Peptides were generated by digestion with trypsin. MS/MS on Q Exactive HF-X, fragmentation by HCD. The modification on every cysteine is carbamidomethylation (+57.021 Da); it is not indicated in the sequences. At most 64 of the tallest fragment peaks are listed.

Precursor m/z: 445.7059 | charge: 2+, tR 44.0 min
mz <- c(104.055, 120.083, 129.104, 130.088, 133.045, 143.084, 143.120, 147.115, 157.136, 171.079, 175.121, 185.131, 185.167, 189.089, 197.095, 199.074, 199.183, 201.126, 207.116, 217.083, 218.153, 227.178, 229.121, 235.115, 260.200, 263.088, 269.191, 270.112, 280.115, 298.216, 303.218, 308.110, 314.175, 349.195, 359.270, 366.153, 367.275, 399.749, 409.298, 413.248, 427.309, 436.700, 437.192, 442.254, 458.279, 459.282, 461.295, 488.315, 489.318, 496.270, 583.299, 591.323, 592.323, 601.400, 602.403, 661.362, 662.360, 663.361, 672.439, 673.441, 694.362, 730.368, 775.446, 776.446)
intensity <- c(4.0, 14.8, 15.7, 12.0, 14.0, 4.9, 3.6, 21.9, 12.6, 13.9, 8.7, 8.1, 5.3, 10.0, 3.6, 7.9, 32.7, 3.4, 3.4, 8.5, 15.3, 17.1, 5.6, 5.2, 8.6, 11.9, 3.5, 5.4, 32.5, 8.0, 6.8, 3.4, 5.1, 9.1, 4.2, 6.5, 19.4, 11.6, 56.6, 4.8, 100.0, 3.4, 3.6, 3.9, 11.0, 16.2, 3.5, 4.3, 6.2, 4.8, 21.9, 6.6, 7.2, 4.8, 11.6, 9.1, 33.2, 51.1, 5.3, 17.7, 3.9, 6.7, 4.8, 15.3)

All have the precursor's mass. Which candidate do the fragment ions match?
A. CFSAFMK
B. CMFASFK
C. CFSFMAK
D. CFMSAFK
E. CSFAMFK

Pick C, CFSFMAK. Ion matches (b and y): 4 for A, 2 for B, 6 for C, 4 for D and 2 for E.

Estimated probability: 99%
Ion assignments: 104.055 immonium M, 120.083 immonium F, 129.104 y_1-H2O, 130.088 y_1-NH3, 133.045 a_1, 147.115 y_1, 201.126 y_2-NH3, 218.153 y_2, 280.115 a_2, 308.110 b_2, 349.195 y_3, 366.153 internal-SFM, 436.700 p-H2O(2+), 437.192 p-NH3(2+), 496.270 y_4, 583.299 y_5, 730.368 y_6